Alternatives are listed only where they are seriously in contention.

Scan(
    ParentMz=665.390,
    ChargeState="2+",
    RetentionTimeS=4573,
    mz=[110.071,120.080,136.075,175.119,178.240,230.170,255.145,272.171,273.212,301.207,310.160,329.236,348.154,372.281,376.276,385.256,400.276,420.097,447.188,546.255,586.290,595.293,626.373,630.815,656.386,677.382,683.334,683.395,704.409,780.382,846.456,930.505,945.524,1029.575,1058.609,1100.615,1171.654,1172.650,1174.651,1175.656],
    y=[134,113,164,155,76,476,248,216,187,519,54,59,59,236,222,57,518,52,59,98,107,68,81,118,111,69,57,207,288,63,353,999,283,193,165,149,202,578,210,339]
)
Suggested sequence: (+229.16)-AVPEGYVIPR, 99%
Elemental formula: C59[13C]4H101N14[15N]O16
Calculated monoisotopic mass: 1328.7655 Da
Matched intensity: 67%
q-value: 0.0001
From protein: Nicotinamide phosphoribosyltransferase (NAMPT, A0ABI7XB65)
Location: 143-152
Protein's organism: Felis catus
Matched peaks:
* 175.119 = y(1)
* 272.171 = y(2)
* 385.256 = y(3)
* 704.409 = y(6)
* 930.505 = y(8)
* 1029.575 = y(9)
* 301.207 = b(1)
* 400.276 = b(2)
* 626.373 = b(4)
* 683.395 = b(5)
* 846.456 = b(6)
* 945.524 = b(7)
* 1058.609 = b(8)
* 255.145 = y(2)-NH3
* 273.212 = a(1)
* 372.281 = a(2)
* 656.386 = precursor-H2O(2+)
* 447.188 = PEGY internal
* 546.255 = PEGYV internal
* 136.075 = immonium Y
* 230.170 = cleaved tag

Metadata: The material is from Felis catus. Experimental condition: material: kidney cortex. Enzymatic digestion was performed using trypsin. Instrument used: Orbitrap Fusion Lumos.